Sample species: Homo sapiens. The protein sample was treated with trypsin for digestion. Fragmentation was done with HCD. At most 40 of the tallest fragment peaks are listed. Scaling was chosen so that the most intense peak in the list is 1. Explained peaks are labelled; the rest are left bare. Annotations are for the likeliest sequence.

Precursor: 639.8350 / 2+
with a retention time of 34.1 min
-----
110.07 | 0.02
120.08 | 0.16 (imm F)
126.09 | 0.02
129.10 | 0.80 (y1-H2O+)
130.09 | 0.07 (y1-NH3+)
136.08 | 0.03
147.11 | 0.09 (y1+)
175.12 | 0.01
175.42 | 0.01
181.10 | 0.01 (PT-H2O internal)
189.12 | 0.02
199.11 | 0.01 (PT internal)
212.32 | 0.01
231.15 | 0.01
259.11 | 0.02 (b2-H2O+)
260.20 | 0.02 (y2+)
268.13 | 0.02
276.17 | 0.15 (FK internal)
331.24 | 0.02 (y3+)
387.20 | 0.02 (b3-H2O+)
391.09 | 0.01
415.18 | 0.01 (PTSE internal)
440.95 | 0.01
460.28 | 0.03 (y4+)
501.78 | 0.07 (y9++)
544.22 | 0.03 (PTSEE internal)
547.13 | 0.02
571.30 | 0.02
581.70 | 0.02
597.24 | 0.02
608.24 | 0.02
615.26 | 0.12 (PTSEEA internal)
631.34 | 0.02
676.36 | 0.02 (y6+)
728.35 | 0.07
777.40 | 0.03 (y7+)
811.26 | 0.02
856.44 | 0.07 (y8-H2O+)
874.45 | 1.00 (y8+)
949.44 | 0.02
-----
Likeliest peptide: (ac)-SFKPTSEEALK, probability 99%
Mods: acetylation on the N-terminus
Formula: C57H91N13O20
Theoretical neutral mass: 1277.6503 Da
Error: +4.0 ppm
Bond coverage: 8 of 10
Protein's organism: Homo sapiens